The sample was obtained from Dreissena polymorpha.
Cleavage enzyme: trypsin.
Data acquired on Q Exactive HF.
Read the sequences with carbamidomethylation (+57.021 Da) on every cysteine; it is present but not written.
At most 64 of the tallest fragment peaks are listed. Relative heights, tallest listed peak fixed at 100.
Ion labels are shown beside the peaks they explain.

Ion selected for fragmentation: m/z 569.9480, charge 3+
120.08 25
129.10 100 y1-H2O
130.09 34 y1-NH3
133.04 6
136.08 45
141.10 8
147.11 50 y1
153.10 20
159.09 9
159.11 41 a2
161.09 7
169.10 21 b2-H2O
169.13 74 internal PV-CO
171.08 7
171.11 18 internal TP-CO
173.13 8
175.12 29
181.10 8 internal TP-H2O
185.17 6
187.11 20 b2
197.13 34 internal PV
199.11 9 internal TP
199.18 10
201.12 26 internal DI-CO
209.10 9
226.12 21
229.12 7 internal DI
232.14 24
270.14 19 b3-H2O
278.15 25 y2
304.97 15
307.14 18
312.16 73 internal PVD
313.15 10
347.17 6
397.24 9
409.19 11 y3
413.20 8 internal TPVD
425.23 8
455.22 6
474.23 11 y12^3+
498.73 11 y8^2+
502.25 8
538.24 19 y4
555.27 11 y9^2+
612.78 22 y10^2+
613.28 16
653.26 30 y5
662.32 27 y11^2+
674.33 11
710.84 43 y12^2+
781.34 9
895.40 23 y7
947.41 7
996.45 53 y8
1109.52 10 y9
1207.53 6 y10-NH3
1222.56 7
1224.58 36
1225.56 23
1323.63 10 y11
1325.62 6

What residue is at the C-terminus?
Lysine, i.e. K.

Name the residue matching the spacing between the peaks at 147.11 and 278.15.
gap=131.04; residue=methionine (M); residue mass=131.04

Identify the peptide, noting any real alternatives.
VSTPVDITNKDEMMK
Assignment confidence: 99%